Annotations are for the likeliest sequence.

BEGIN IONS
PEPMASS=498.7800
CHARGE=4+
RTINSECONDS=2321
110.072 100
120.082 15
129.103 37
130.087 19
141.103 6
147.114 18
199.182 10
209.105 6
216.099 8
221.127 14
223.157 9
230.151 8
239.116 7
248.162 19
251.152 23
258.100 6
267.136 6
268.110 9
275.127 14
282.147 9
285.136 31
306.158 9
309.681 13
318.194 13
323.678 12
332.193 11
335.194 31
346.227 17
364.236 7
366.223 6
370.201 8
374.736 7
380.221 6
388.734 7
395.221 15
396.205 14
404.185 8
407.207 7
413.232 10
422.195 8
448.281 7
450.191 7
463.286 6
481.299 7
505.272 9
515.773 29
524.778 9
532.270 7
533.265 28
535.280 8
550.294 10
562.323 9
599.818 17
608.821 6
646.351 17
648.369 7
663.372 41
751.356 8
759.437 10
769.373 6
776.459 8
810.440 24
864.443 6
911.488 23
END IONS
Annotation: {"110.07": "imm(H)", "120.08": "imm(F)", "129.10": "y1-H2O", "130.09": "y1-NH3", "147.11": "y1", "209.11": "int(AH)", "216.10": "int(TN)", "223.16": "int(HL-CO)", "230.15": "y2-H2O", "239.12": "int(HT)", "248.16": "y2", "251.15": "int(HL)", "267.14": "b4-NH3(2+)", "275.13": "int(HH)", "285.14": "int(FH)", "306.16": "int(PAH)", "323.68": "b5-NH3(2+)", "332.19": "b5(2+)", "335.19": "y3", "364.24": "int(HLI)", "380.22": "b6-NH3(2+)", "388.73": "b6(2+)", "395.22": "b3-H2O", "396.21": "b3-NH3", "407.21": "int(PAHT)", "413.23": "b3", "422.20": "int(FHH)", "448.28": "y4", "515.77": "y9-H2O(2+)", "524.78": "y9(2+)", "533.27": "b4-NH3", "535.28": "int(FHHL)", "550.29": "b4", "562.32": "y5", "599.82": "y11-H2O(2+)", "608.82": "y11(2+)", "646.35": "b5-NH3", "663.37": "b5", "759.44": "b6-NH3", "776.46": "b6", "810.44": "y7", "911.49": "y8"}
Interpretation: KFHHLIPAHTFTNISTK - confident
Mods: none
Elemental formula: C93H142N26O23
Calculated mass: 1991.0741 Da
Intensity explained: 79%
Bond coverage: 12 of 16
Protein match: Endonuclease/exonuclease/phosphatase family domain-containing protein 1 (EEPD1, Q7L9B9)
Taxon: Homo sapiens

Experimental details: The sample under study is from Homo sapiens. Fragmentation type: HCD.